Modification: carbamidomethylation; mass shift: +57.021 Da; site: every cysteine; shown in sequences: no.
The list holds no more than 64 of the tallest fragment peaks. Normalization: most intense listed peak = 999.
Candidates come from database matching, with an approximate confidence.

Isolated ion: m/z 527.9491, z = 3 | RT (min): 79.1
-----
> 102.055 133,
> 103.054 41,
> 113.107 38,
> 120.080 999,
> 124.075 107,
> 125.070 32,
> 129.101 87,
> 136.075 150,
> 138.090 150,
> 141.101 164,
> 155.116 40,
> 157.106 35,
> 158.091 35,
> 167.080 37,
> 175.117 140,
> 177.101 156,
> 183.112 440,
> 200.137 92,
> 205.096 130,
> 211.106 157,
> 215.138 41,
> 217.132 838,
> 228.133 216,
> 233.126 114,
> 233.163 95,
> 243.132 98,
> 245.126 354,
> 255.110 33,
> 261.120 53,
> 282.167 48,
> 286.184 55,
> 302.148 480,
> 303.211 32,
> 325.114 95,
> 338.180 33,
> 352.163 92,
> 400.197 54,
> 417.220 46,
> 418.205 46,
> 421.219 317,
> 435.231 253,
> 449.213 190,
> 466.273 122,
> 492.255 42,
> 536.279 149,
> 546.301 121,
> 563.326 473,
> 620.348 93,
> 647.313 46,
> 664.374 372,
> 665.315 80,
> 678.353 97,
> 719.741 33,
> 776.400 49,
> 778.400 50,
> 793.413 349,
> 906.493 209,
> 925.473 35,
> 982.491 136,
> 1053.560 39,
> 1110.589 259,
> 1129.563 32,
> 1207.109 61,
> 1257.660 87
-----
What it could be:
- INPFGFIETPYRK	99%
Modifications: none
Calculated monoisotopic mass: 1580.8351 Da
Mass error: -6.1 ppm
Explained intensity: 50%
Bond coverage: 10 of 12
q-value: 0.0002
Protein's organism: Streptomyces coelicolor
Neutral mass: 1580.825 Da
Labelled peaks: y(2) at 303.211; y(3) at 466.273; y(4) at 563.326; y(4)++ at 282.167; y(5) at 664.374; y(6) at 793.413; y(7) at 906.493; y(8) at 1053.560; y(9) at 1110.589; y(10) at 1257.660; b(2) at 228.133; y(1)-H2O at 129.101; y(2)-NH3 at 286.184; y(4)-NH3 at 546.301; y(6)-NH3 at 776.400; b(2)-NH3 at 211.106; a(2) at 200.137; int. PFG at 302.148; int. FGF at 352.163; int. PYR at 417.220; int. PFGF at 449.213; imm. E at 102.055; imm. F at 120.080; imm. Y at 136.075

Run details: Sampled organism(s): Streptomyces coelicolor A3(2). Sample details: strain: A3(2); material: 70S ribosome fraction; genotype: wild type; treatment: untreated. Peptides were generated by digestion with trypsin. MS instrument: Q Exactive | fragmentation: HCD.